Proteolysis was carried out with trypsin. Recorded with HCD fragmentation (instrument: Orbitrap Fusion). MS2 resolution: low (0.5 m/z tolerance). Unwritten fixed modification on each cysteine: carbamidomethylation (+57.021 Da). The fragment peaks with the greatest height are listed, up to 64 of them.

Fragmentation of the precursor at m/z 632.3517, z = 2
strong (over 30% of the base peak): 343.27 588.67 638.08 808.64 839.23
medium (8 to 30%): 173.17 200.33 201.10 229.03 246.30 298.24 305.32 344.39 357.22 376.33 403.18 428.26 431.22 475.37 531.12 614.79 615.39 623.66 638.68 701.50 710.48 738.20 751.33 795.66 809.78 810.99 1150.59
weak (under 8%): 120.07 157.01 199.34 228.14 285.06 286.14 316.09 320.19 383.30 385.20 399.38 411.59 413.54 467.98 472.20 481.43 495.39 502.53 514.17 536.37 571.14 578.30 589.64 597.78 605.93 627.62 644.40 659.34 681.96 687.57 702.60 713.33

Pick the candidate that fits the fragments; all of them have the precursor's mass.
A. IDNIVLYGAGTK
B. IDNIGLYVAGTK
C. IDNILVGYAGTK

The answer is IDNIGLYVAGTK, option B. b and y ions with a match: 7 for A, 9 for B and 7 for C.

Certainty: 99%
Peak identities:
305.32: y3
376.33: y4
475.37: y5
638.08: y6
751.33: y7
808.64: y8
1150.59: y11
229.03: b2
343.27: b3
495.39: b5-H2O
201.10: a2
428.26: a4
623.66: prec-H2O²⁺
809.78: y8 isotope